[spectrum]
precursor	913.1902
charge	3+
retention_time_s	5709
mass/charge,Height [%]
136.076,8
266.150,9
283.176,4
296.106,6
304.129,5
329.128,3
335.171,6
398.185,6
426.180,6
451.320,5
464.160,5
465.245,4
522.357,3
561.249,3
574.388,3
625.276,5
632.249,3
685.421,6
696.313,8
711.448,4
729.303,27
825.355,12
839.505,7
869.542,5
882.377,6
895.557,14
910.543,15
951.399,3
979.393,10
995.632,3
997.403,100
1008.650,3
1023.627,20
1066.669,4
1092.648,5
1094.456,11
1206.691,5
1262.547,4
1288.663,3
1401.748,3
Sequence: (tmtpro)-GLVHQAIC(triox)NLNITLPIYAK(tmtpro)
How sure: probable
Explained intensity: 27%
Backbone bonds with an ion: 12 of 18
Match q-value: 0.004
Fragment matches: 451.320: y(1) | 522.357: y(2) | 685.421: y(3) | 895.557: y(5) | 1008.650: y(6) | 574.388: b(3) | 711.448: b(4) | 839.505: b(5) | 910.543: b(6) | 1023.627: b(7) | 1288.663: b(9) | 1401.748: b(10) | 995.632: a(7) | 136.076: Imm-Y

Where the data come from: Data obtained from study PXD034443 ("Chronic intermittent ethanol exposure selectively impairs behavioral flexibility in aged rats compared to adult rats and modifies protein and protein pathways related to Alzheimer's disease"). The sample comes from Rattus norvegicus. Proteins were cut into peptides with trypsin. MS/MS acquired on Q Exactive HF.